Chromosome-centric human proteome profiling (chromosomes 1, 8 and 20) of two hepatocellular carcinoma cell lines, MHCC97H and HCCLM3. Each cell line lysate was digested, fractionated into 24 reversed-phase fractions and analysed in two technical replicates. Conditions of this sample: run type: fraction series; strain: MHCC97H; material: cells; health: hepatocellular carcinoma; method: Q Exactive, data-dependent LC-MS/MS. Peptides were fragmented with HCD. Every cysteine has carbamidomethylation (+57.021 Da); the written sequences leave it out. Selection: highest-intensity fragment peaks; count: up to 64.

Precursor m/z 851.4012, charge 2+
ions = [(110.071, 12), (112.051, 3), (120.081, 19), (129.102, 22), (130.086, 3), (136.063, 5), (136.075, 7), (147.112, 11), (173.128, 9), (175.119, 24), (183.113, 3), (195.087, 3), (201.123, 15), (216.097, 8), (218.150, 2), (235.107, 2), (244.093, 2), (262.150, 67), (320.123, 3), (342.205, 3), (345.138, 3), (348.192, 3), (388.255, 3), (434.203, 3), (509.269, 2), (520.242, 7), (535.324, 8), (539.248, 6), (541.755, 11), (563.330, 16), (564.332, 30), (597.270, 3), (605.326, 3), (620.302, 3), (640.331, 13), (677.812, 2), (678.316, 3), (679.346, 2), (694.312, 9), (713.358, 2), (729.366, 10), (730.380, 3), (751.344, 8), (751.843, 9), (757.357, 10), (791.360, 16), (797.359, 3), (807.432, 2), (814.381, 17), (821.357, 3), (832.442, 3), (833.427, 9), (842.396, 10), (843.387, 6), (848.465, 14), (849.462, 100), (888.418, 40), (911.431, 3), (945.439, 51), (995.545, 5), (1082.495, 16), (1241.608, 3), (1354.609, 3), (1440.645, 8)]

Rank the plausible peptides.
SLFSGQHGPPPYGDSR (confidence 99%)

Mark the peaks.
y1+ (175.119) | y2+ (262.150) | y4+ (434.203) | y5+ (597.270) | y6+ (694.312) | y7+ (791.360) | y8+ (888.418) | y9+ (945.439) | y10+ (1082.495) | y10++ (541.755) | y13+ (1354.609) | y13++ (677.812) | y14++ (751.344) | b2+ (201.123) | b3+ (348.192) | b6+ (620.302) | b7+ (757.357) | b8+ (814.381) | b9+ (911.431) | b14+ (1440.645) | b2-H2O+ (183.113) | b8-NH3+ (797.359) | a2+ (173.128) | a7+ (729.366) | p-H2O++ (842.396) | int(HG) (195.087) | int(FS) (235.107) | Imm-H (110.071) | Imm-F (120.081) | Imm-Y (136.075) | y13++ isotope (678.316) | y14++ isotope (751.843)

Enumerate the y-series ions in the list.
y1, y2, y4, y5, y6, y7, y8, y9, y10, y13 and y14.

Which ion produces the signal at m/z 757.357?
The identity of the m/z 757.357 peak is b7+: the first 7 residues (SLFSGQH), charge 1+.

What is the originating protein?
Death-inducer obliterator 1 (DIDO1, Q9BTC0), residues 1809 to 1824.

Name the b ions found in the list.
b2, b3, b6, b7, b8, b9 and b14.